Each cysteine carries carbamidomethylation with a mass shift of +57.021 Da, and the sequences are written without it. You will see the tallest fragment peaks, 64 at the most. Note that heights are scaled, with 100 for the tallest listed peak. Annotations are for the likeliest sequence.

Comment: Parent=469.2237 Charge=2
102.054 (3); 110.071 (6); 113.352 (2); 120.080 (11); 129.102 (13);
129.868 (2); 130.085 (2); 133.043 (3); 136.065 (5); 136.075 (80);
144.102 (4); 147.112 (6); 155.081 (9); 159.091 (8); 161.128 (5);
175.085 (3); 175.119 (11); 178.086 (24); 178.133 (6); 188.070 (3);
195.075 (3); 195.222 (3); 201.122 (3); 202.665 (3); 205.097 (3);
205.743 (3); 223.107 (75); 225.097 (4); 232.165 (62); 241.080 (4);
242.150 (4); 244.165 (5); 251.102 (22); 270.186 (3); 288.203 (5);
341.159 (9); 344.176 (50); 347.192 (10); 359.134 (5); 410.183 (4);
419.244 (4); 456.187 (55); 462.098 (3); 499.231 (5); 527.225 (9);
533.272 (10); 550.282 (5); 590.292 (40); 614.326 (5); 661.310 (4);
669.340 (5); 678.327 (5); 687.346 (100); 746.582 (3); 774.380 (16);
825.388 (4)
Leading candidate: no confident match
Measured neutral mass: 936.433 Da

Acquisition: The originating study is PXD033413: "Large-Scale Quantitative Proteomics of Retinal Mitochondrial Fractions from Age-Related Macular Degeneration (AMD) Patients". The sample under study is from Homo sapiens. Sample details: material: retinal pigment epithelium, organelle-enriched fraction; clinical group: no AMD (Minnesota Grading System stage 1). Digestion: trypsin. MS used: Orbitrap Fusion Lumos.